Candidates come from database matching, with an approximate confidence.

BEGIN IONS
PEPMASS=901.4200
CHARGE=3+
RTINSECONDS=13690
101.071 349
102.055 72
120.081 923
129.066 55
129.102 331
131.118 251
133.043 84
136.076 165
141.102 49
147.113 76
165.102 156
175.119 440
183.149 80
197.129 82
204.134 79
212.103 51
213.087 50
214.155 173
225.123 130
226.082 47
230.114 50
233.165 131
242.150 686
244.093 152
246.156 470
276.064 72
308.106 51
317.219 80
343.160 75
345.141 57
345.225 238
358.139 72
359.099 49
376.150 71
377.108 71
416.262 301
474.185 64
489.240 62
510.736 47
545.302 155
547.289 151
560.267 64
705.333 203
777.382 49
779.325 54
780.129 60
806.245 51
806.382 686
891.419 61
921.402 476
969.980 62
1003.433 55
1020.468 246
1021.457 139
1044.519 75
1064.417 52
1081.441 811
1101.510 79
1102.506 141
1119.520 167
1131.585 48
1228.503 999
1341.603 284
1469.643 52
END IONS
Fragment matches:
mz,ion
1228.503,y10
120.081,F immonium
1081.441,y9
806.382,y7
242.150,b2
921.402,y8
246.156,y2
175.119,y1
101.071,Q immonium
416.262,y4
1341.603,y11
1020.468,b9
345.225,y3
705.333,y6
214.155,a2
1119.520,b10
545.302,y5
244.093,int(EN)
547.289,b5
1102.506,b10-17
225.123,b2-17
133.043,C(cam) immonium
1101.510,b10-18
343.160,int(NEV)
102.055,E immonium
276.064,int(C[Carbamidomethyl]D)
474.185,int(TENE)
891.419,b8
345.141,int(TEN)
1003.433,b9-17
1469.643,y12
1064.417,y9-17
212.103,int(QT-18)
308.106,int(FC[Carbamidomethyl])
230.114,int(QT)
777.382,b7
226.082,int(EN-18)
Interpretation: LQTGFTENEVLQIFC[Carbamidomethyl]DTC[Carbamidomethyl]EAVAR at M+1
Assignment confidence: 50%
Could also be: LQTGFTENEVLQ[Deamidated]IFC[Carbamidomethyl]DTC[Carbamidomethyl]EAVAR - 40%
Either deamidation, or the instrument picked a heavier isotope.
Taxon: Homo sapiens

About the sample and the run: Organism of origin: Homo sapiens. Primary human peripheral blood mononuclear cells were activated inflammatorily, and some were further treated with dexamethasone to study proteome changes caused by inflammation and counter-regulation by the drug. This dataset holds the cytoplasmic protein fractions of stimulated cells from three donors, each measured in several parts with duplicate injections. Sample details: material: peripheral blood mononuclear cells; treatment: inflammatory stimulation; extract: cytoplasmic protein fraction; method: Q Exactive, shotgun LC-MS/MS. The peptides result from digestion with trypsin. How were the ions fragmented? By HCD.